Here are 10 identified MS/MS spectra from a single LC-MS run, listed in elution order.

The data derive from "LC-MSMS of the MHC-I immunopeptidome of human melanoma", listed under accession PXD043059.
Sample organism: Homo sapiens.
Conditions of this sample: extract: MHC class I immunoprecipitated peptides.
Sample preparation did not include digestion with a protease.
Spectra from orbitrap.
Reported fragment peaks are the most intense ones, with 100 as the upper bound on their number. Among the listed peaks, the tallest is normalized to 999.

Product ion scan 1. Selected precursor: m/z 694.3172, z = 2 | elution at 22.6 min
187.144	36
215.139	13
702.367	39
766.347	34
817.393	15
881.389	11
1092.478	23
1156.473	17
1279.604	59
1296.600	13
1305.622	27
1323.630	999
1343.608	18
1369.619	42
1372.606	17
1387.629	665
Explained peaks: 187.144 = a2 | 215.139 = b2 | 702.367 = y7-CH4SO | 817.393 = b7-H2O | 881.389 = y8 | 1156.473 = b10 | 1387.629 = parent
Suggested sequence: TIYEDRGM[Oxidation]SSGR (0.90)
PTMs: oxidation on M8; Theoretical neutral mass: 1386.6198 Da; Taxon: Homo sapiens

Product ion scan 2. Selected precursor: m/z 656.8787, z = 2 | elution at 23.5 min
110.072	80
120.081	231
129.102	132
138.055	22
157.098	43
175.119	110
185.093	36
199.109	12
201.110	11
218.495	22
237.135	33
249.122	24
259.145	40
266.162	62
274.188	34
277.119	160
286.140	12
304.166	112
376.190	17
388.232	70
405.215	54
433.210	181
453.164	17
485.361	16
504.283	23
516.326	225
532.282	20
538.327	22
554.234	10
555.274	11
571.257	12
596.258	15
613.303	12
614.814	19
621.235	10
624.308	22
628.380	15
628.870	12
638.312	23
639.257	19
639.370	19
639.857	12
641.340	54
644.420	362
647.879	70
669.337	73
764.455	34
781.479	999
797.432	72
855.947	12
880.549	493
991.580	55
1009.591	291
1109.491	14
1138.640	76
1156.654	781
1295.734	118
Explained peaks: 110.072 = Imm-H | 120.081 = Imm-F | 129.102 = a2 | 157.098 = b2 | 175.119 = y1 | 237.135 = int VH | 249.122 = int FE-CO | 266.162 = int HK | 274.188 = y2 | 277.119 = int FE | 304.166 = b3 | 376.190 = int VFE | 388.232 = y3 | 405.215 = a4 | 433.210 = b4 | 504.283 = a5 | 516.326 = y4 | 532.282 = b5 | 641.340 = a6 | 644.420 = y5 | 647.879 = parent-H2O^2 | 669.337 = b6 | 764.455 = y6-NH3 | 781.479 = y6 | 797.432 = b7 | 880.549 = y7 | 991.580 = y8-H2O | 1009.591 = y8 | 1138.640 = b10 | 1156.654 = y9
Suggested sequence: GVFEVHKKNVR (0.99)
PTMs: none; Theoretical neutral mass: 1311.7412 Da; Taxon: Homo sapiens

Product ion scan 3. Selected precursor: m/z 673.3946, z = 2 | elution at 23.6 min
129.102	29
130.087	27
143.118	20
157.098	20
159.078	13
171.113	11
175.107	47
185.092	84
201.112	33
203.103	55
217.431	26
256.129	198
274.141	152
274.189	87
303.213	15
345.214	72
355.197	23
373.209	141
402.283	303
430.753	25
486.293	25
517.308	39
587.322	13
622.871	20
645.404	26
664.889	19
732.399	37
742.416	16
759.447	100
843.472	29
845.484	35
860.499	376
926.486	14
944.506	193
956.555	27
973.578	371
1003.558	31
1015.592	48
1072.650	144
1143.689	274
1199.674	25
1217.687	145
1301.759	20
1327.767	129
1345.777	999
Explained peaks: 129.102 = y1-H2O | 130.087 = y1-NH3 | 143.118 = int AV-CO | 171.113 = int AV | 175.107 = a2 | 185.092 = b2-H2O | 203.103 = b2 | 256.129 = b3-H2O | 274.141 = b3 | 303.213 = y2 | 345.214 = a4 | 355.197 = b4-H2O | 373.209 = b4 | 402.283 = y3 | 430.753 = y7^2 | 486.293 = b5 | 517.308 = y4 | 622.871 = y11^2 | 645.404 = y5 | 664.889 = parent-NH3^2 | 742.416 = y6-NH3 | 759.447 = y6 | 843.472 = y7-NH3 | 860.499 = y7 | 926.486 = b9-H2O | 944.506 = b9 | 956.555 = y8-NH3 | 973.578 = y8 | 1072.650 = y9 | 1143.689 = y10 | 1199.674 = b11 | 1345.777 = parent
Suggested sequence: TTAVITNKDVRK (0.99)
PTMs: none; Theoretical neutral mass: 1344.7725 Da; Taxon: Homo sapiens

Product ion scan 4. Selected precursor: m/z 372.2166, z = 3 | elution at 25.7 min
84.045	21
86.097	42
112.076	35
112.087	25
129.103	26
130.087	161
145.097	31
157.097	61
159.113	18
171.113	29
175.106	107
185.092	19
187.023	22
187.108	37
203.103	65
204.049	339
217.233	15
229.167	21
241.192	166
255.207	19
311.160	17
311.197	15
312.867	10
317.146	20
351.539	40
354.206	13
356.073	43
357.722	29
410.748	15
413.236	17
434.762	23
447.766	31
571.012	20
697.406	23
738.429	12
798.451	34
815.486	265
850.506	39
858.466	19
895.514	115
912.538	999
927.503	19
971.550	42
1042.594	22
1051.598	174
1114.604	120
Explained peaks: 86.097 = Imm-L/I | 112.087 = Imm-R-NH3 | 175.106 = a2 | 185.092 = b2-H2O | 203.103 = b2 | 357.722 = y6^2 | 447.766 = y8-H2O^2 | 697.406 = y6-NH3 | 798.451 = y7-NH3 | 815.486 = y7 | 895.514 = y8-NH3 | 912.538 = y8
Suggested sequence: TTPTGRIVNR (0.90)
PTMs: none; Theoretical neutral mass: 1113.6255 Da; Taxon: Homo sapiens

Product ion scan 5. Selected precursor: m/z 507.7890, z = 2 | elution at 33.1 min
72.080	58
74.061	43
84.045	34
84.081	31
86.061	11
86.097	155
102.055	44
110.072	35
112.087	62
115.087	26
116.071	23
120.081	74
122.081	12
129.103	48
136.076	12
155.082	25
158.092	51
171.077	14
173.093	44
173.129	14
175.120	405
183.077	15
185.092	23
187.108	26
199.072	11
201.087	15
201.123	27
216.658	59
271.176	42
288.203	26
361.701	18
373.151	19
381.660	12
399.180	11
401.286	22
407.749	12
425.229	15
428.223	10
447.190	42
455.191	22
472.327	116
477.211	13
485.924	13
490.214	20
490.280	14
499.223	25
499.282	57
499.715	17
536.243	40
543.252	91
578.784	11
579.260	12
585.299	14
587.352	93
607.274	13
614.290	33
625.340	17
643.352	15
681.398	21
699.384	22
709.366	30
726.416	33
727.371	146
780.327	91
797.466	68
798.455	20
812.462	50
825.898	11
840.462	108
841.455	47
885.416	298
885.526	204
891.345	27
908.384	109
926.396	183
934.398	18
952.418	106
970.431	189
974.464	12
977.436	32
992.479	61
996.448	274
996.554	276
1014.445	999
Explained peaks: 84.045 = Imm-E-H2O | 86.097 = Imm-L/I | 102.055 = a1 | 112.087 = Imm-R-NH3 | 158.092 = y1-NH3 | 173.093 = a2 | 175.120 = y1 | 183.077 = b2-H2O | 201.087 = b2 | 271.176 = y2-NH3 | 288.203 = y2 | 401.286 = y3 | 407.749 = y7^2 | 428.223 = b4 | 472.327 = y4 | 499.282 = parent-NH3^2 | 543.252 = b5 | 587.352 = y5 | 614.290 = b6 | 709.366 = b7-H2O | 726.416 = y6-NH3 | 727.371 = b7 | 797.466 = y7-NH3 | 812.462 = a8 | 840.462 = b8 | 885.526 = y8
Suggested sequence: EAARDAILR (0.99)
PTMs: none; Theoretical neutral mass: 1013.5618 Da; Taxon: Homo sapiens

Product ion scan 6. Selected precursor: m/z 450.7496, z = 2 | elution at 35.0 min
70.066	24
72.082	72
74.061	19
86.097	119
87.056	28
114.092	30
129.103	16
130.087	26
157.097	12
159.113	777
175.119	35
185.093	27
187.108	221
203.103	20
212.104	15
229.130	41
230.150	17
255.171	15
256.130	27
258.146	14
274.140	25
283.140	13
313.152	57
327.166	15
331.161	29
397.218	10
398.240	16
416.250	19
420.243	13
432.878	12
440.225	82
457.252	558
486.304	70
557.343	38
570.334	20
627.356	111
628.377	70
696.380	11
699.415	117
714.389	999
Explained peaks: 70.066 = Imm-P | 72.082 = Imm-V | 86.097 = Imm-L/I | 87.056 = Imm-N | 159.113 = a2 | 175.119 = y1 | 187.108 = b2 | 212.104 = int PN | 229.130 = y4^2 | 256.130 = b3-H2O | 258.146 = int SGI | 274.140 = b3 | 283.140 = int PNA | 313.152 = b4-H2O | 331.161 = b4 | 440.225 = y4-NH3 | 457.252 = y4 | 570.334 = y5 | 627.356 = y6 | 696.380 = y7-H2O | 714.389 = y7
Suggested sequence: SVSGIPNAR (0.99)
PTMs: none; Theoretical neutral mass: 899.4825 Da; Taxon: Homo sapiens
Looks chimeric with: TTAAAPTLR (2+), giving 203.103 = b2 | 486.304 = y4 | 557.343 = y5 | 628.377 = y6 | 699.415 = y7

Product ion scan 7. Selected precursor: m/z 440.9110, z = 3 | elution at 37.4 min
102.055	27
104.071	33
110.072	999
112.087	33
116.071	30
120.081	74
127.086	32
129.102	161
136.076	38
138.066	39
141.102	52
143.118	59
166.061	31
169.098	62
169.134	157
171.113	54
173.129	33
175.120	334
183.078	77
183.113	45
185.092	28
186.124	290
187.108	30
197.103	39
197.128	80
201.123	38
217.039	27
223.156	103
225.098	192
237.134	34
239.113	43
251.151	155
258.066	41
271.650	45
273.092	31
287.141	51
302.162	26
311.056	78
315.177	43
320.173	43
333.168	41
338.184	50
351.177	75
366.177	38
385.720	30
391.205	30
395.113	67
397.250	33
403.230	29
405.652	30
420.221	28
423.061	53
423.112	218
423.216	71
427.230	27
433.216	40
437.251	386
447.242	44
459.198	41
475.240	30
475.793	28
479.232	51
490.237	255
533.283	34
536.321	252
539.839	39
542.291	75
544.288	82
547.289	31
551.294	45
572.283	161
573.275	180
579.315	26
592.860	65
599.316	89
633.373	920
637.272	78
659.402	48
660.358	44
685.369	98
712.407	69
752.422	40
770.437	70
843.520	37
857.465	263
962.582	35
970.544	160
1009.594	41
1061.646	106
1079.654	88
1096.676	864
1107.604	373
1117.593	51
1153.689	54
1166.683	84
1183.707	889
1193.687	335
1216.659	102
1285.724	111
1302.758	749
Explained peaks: 110.072 = Imm-H | 112.087 = Imm-R-NH3 | 136.076 = Imm-Y | 175.120 = y1 | 186.124 = a2 | 320.173 = int HLS-H2O | 333.168 = b3-H2O | 338.184 = int HLS | 351.177 = b3 | 385.720 = y6^2 | 420.221 = y3-NH3 | 437.251 = y3 | 475.240 = int HLSH | 533.283 = b5-H2O | 536.321 = y4 | 551.294 = b5 | 633.373 = y5 | 770.437 = y6 | 857.465 = y7 | 970.544 = y8 | 1107.604 = y9
Suggested sequence: NVHLSHPVYVR (0.99)
PTMs: none; Theoretical neutral mass: 1319.7099 Da; Taxon: Homo sapiens

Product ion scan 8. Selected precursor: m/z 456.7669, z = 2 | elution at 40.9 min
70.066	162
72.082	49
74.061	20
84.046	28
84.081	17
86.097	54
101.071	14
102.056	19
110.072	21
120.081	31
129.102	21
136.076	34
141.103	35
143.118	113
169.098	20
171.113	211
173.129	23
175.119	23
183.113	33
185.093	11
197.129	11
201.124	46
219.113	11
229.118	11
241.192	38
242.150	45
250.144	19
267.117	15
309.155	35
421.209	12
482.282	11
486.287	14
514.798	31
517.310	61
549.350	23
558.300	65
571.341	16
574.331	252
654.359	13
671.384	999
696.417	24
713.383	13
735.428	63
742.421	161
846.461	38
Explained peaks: 70.066 = Imm-P | 72.082 = Imm-V | 74.061 = Imm-T | 86.097 = Imm-L/I | 141.103 = int AP-CO | 143.118 = a2 | 169.098 = int AP | 171.113 = b2 | 242.150 = b3 | 517.310 = y5 | 574.331 = y6 | 654.359 = y7-NH3 | 671.384 = y7 | 742.421 = y8
Suggested sequence: AVAPGGATRL (0.90)
PTMs: none; Theoretical neutral mass: 911.5189 Da; Taxon: Homo sapiens

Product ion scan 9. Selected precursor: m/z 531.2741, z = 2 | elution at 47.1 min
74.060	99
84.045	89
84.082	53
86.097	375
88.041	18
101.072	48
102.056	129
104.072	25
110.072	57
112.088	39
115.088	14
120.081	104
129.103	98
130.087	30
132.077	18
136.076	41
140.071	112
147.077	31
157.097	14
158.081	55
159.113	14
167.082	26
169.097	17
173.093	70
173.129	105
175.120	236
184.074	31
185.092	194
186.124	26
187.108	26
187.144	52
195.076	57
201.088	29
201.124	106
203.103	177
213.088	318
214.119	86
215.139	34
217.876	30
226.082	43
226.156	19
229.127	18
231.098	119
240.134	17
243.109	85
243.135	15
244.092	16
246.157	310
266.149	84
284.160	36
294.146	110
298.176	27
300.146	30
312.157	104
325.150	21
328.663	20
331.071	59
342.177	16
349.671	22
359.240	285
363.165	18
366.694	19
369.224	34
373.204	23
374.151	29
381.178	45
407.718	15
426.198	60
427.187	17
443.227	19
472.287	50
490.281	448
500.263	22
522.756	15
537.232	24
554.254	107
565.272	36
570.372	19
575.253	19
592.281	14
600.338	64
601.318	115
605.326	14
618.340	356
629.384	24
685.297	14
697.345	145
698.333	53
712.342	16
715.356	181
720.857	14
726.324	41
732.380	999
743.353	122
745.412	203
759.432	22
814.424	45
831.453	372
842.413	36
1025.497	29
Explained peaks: 74.060 = Imm-T | 84.045 = Imm-E-H2O | 86.097 = Imm-L/I | 101.072 = Imm-Q | 102.056 = a1 | 112.088 = Imm-R-NH3 | 173.129 = int TV-CO | 175.120 = y1 | 186.124 = int VN-CO | 201.124 = int TV | 203.103 = a2 | 213.088 = b2-H2O | 214.119 = int VN | 229.127 = y2-NH3 | 231.098 = b2 | 243.109 = int NQ | 246.157 = y2 | 312.157 = b3-H2O | 342.177 = int VNQ | 359.240 = y3 | 366.694 = y6^2 | 374.151 = int NQM | 407.718 = y7-NH3^2 | 426.198 = b4-H2O | 427.187 = b4-NH3 | 443.227 = int TVNQ | 490.281 = y4 | 522.756 = parent-NH3^2 | 554.254 = b5-H2O | 601.318 = y5-NH3 | 618.340 = y5 | 685.297 = b6-H2O | 715.356 = y6-NH3 | 732.380 = y6 | 814.424 = y7-NH3 | 831.453 = y7
Suggested sequence: ETVNQMIAR (0.99)
PTMs: none; Theoretical neutral mass: 1060.5335 Da; Taxon: Homo sapiens

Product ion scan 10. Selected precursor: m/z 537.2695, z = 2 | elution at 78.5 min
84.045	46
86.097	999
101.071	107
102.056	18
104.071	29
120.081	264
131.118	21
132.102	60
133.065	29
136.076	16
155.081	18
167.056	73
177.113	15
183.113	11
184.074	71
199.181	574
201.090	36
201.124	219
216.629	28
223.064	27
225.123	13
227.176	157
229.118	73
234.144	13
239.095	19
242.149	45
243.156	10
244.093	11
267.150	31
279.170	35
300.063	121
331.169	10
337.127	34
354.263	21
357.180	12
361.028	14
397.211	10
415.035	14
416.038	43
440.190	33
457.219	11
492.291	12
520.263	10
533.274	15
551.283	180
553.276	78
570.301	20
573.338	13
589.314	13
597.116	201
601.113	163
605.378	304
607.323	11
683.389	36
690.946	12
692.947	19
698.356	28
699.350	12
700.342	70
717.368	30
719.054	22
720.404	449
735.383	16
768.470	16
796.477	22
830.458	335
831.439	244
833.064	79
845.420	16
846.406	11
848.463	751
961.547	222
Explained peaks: 86.097 = Imm-L/I | 120.081 = Imm-F | 136.076 = Imm-Y | 201.124 = a2 | 229.118 = b2 | 234.144 = y2 | 397.211 = y3 | 533.274 = y5-H2O | 551.283 = y5 | 698.356 = y6 | 845.420 = y7
Suggested sequence: DLFFPGYSK (0.95)
PTMs: none; Theoretical neutral mass: 1072.5229 Da; Taxon: Homo sapiens